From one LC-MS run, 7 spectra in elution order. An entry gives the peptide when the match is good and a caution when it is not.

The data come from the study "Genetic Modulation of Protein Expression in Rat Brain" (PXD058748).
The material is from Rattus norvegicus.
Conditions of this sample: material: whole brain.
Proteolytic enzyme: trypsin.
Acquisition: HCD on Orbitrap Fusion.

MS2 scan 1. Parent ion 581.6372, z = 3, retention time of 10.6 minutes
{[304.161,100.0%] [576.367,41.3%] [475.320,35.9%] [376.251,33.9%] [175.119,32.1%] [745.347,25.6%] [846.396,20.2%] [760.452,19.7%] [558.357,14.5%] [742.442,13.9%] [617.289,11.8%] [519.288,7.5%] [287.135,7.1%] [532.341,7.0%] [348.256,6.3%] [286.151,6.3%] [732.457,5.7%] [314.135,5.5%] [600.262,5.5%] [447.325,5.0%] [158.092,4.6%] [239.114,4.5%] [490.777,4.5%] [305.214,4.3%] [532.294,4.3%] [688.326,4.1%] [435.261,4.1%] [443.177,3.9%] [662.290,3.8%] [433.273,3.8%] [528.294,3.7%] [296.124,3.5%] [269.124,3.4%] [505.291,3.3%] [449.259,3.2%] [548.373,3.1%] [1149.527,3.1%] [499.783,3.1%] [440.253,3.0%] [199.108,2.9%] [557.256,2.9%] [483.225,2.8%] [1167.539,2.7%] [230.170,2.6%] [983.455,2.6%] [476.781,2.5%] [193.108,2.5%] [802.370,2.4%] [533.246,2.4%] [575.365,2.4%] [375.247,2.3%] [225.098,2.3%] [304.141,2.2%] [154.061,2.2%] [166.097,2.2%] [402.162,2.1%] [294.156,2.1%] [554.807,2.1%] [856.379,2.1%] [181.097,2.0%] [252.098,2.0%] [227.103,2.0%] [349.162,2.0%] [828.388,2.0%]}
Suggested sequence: (+304.21)-AVTPSHTGAPTDER
Probability: 99%
Elemental formula: C67[13C]7H120N20[15N]2O26 | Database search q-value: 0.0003
Assigned peaks: 304.16 y2 | 576.37 b3 | 475.32 b2 | 376.25 b1 | 175.12 y1 | 745.35 y7 | 846.40 y8 | 760.45 b5 | 558.36 b3-H2O | 742.44 b5-H2O | 617.29 y5 | 519.29 b8-H2O++ | 287.14 y2-NH3 | 348.26 a1 | 286.15 y2-H2O | 732.46 a5 | 314.14 PTD internal | 600.26 y5-NH3 | 447.33 a2 | 158.09 y1-NH3 | 239.11 HT internal | 490.78 b7-H2O++ | 305.21 tag ion | 688.33 y6 | 443.18 PTDE internal | 528.29 b8++ | 296.12 PTD-H2O internal | 449.26 b6++ | 548.37 a3 | 1149.53 y11-H2O | 499.78 b7++ | 440.25 b6-H2O++ | 199.11 TP internal | 483.23 y9-H2O++ | 1167.54 y11 | 983.46 y9 | 225.10 SH internal | 402.16 y3-NH3 | 554.81 b9-H2O++ | 181.10 TP-H2O internal | 828.39 y8-H2O

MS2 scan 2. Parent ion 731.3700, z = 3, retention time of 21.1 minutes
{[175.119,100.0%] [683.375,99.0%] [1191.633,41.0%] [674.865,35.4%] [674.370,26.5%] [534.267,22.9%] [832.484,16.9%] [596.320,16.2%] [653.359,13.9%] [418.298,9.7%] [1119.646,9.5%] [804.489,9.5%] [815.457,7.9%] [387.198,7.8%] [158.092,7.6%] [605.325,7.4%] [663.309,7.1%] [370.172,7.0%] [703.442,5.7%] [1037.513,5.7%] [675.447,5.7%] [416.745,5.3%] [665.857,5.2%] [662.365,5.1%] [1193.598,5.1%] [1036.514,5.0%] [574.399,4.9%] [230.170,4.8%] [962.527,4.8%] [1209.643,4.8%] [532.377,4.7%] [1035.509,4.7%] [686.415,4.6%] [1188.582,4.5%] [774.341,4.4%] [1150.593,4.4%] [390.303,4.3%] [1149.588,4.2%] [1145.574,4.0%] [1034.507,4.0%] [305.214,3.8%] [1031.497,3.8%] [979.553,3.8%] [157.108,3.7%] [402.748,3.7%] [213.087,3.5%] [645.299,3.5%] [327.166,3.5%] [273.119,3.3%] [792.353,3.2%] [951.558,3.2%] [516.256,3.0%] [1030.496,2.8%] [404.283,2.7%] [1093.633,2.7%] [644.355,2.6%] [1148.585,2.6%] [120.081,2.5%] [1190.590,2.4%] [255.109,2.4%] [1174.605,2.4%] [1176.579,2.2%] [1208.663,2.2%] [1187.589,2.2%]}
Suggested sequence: (+304.21)-TLREFEEAFYQQNGR
Probability: 75%
Assigned peaks: 175.12 y1 | 1191.63 b7-H2O | 596.32 b7-H2O++ | 804.49 b4 | 158.09 y1-NH3 | 605.33 b7++ | 675.45 b3 | 1209.64 b7 | 305.21 tag ion | 157.11 y1-H2O | 402.75 b4++ | 951.56 b5 | 120.08 imm. F

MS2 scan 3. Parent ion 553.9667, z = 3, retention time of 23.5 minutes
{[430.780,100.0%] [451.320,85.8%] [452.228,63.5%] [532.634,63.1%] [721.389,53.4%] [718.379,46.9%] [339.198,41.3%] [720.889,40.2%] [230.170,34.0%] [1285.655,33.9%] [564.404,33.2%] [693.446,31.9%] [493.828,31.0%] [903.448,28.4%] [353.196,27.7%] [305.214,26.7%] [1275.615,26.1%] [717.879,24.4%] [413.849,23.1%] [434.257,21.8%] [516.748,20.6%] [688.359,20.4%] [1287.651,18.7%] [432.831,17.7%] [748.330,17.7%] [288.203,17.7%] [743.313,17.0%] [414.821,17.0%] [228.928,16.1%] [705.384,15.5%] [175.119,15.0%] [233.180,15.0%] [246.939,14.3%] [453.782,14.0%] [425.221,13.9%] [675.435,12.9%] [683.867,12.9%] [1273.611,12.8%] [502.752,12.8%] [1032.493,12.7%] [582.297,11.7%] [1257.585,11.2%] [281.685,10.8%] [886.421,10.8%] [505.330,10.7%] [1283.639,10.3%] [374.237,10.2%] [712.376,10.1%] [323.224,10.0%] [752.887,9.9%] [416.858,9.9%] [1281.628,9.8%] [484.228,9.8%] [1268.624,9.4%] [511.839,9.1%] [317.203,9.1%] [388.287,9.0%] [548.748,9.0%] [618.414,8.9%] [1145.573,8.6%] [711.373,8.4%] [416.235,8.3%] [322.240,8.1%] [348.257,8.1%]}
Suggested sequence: (+304.21)-ERDM(+15.99)DELK(+304.21)
Probability: 99%
Elemental formula: C57[13C]14H120N14[15N]4O24S | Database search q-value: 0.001
Assigned peaks: 451.32 y1 | 532.63 precursor-CH4SO+++ | 564.40 y2 | 693.45 y3 | 903.45 b5-CH4SO | 353.20 b3++ | 305.21 tag ion | 434.26 b1 | 688.36 b3-NH3 | 705.38 b3 | 675.44 y3-H2O | 1032.49 b6-CH4SO | 484.23 b5++ | 548.75 b6++ | 1145.57 b7-CH4SO

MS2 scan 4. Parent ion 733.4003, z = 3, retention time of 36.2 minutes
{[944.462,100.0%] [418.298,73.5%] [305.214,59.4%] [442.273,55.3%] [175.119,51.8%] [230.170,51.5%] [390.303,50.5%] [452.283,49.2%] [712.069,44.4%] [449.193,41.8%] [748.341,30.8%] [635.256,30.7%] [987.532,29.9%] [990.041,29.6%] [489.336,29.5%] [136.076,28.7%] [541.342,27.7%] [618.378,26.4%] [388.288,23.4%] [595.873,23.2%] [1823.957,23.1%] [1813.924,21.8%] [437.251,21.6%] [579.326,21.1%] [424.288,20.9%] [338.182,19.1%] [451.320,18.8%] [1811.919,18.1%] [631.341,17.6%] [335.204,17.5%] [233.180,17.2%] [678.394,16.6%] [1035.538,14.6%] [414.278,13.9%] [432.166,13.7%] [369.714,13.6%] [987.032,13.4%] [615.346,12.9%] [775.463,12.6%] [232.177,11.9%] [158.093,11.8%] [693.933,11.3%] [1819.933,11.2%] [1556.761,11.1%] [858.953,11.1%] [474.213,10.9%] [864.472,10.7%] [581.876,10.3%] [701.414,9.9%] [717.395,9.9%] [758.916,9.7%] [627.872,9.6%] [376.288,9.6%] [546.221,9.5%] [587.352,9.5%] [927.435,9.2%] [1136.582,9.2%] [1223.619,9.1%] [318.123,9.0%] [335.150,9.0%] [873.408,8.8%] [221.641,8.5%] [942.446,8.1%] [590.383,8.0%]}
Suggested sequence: (+304.21)-IAEM(+15.99)GK(+304.21)PVLGENC(+57.02)R
Probability: 99%
Elemental formula: C81[13C]14H162N22[15N]4O28S2 | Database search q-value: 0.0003
Assigned peaks: 944.46 y8 | 418.30 b1 | 305.21 tag ion | 175.12 y1 | 390.30 a1 | 712.07 precursor-CH4SO+++ | 449.19 y3 | 748.34 y6 | 635.26 y5 | 489.34 b2 | 618.38 b3 | 432.17 y3-NH3 | 158.09 y1-NH3 | 701.41 b4-CH4SO | 717.40 y10++ | 627.87 b6++ | 927.44 y8-NH3 | 318.12 y2-NH3 | 335.15 y2 | 590.38 a3

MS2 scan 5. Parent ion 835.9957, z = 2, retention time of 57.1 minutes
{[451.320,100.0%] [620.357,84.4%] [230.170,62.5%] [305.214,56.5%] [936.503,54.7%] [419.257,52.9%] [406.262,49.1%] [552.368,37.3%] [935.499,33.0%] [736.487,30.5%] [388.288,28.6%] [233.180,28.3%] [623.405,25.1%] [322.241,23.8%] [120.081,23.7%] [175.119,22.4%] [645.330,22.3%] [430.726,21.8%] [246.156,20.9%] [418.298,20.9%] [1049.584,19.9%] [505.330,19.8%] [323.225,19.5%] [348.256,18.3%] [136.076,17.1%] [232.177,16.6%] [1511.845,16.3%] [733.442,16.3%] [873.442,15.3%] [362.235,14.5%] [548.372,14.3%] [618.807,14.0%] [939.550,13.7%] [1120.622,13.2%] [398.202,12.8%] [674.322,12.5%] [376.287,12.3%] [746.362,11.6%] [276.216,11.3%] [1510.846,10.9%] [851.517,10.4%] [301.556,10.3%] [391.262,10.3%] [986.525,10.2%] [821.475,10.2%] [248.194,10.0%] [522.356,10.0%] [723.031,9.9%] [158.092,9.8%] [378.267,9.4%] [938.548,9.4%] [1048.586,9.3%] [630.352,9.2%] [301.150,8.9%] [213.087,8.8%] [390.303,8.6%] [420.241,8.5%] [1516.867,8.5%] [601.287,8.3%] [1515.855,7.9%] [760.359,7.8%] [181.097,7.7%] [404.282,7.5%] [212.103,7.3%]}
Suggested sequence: (+304.21)-TVDISDLATK(+304.21)
Probability: 99%
Elemental formula: C61[13C]14H129N13[15N]4O24 | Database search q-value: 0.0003
Assigned peaks: 451.32 y1 | 620.36 b3 | 305.21 tag ion | 406.26 b1 | 552.37 y2 | 935.50 b6 | 736.49 y4 | 623.41 y3 | 505.33 b2 | 733.44 b4 | 851.52 y5 | 378.27 a1 | 938.55 y6 | 1048.59 b7

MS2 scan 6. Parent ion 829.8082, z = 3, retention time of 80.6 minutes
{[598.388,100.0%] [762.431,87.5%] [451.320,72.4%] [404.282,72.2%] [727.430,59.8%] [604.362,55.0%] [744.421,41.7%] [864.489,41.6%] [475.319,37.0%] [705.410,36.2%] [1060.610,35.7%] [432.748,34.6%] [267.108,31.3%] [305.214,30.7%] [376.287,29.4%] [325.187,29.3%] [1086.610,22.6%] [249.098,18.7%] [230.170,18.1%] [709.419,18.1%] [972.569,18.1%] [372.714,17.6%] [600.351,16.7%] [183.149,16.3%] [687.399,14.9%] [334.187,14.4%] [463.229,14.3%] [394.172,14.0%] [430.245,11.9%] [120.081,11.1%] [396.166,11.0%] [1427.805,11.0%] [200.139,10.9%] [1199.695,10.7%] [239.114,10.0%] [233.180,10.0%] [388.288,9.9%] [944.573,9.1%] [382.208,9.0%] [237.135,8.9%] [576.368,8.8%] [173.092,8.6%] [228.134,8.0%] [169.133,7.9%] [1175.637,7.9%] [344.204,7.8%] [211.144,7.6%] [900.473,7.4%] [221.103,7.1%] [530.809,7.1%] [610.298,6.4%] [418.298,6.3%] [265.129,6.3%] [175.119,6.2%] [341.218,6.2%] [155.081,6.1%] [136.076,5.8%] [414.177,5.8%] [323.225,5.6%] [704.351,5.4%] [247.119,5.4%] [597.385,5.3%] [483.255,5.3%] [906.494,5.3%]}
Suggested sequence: (+304.21)-VAETGPLNLIDPVHEFK(+304.21)
Probability: 99%
Elemental formula: C102[13C]14H185N23[15N]4O32 | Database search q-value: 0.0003
Assigned peaks: 598.39 y2 | 762.43 b5 | 451.32 y1 | 404.28 b1 | 727.43 y3 | 604.36 b3 | 744.42 b5-H2O | 864.49 y4 | 475.32 b2 | 705.41 b4 | 1060.61 y6 | 432.75 y4++ | 267.11 HE internal | 305.21 tag ion | 376.29 a1 | 325.19 PLN internal | 1086.61 b8 | 249.10 HE-H2O internal | 709.42 y3-H2O | 972.57 b7 | 183.15 PL-CO internal | 687.40 b4-H2O | 334.19 PVH internal | 463.23 PVHE internal | 120.08 imm. F | 396.17 HEF-H2O internal | 1427.81 b11 | 200.14 LN-CO internal | 1199.70 b9 | 239.11 HE-CO internal | 944.57 a7 | 382.21 GPLN internal | 237.14 VH internal | 576.37 a3 | 228.13 LN internal | 1175.64 y7 | 211.14 PL internal | 530.81 y6++ | 610.30 PVHEF internal | 341.22 LNL internal | 155.08 GP internal | 414.18 HEF internal

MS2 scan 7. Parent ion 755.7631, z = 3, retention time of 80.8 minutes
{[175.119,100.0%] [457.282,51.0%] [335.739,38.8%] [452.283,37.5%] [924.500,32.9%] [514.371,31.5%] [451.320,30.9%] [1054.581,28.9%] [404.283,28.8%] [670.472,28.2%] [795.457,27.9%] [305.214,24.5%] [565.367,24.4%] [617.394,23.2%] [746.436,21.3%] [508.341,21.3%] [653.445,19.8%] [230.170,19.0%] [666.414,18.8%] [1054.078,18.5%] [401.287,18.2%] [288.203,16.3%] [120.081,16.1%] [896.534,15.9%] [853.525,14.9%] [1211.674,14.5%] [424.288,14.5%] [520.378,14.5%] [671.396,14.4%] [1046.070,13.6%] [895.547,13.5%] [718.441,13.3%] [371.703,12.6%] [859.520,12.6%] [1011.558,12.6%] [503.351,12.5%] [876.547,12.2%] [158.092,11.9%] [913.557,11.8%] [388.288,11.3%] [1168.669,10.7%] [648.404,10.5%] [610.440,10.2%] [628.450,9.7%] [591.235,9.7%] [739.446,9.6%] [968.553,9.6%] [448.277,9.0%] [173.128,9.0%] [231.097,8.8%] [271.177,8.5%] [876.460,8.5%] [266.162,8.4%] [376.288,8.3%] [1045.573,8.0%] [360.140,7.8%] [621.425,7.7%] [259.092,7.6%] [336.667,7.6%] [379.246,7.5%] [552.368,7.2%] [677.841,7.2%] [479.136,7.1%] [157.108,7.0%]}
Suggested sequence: (+304.21)-FLTEELSLDQDRIIIR
Probability: 99%
Elemental formula: C95[13C]7H170N24[15N]2O31 | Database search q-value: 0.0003
Assigned peaks: 175.12 y1 | 457.28 y7++ | 335.74 y5++ | 452.28 b1 | 924.50 b5 | 514.37 y4 | 670.47 y5 | 795.46 b4 | 305.21 tag ion | 565.37 b2 | 653.45 y5-NH3 | 666.41 b3 | 401.29 y3 | 288.20 y2 | 120.08 imm. F | 896.53 y7-NH3 | 1211.67 y10-NH3 | 424.29 a1 | 671.40 y11++ | 895.55 y7-H2O | 1011.56 y8-NH3 | 158.09 y1-NH3 | 913.56 y7 | 648.40 b3-H2O | 448.28 y7-H2O++ | 231.10 TE internal | 271.18 y2-NH3 | 876.46 b12++ | 360.14 TEE internal | 259.09 EE internal | 157.11 y1-H2O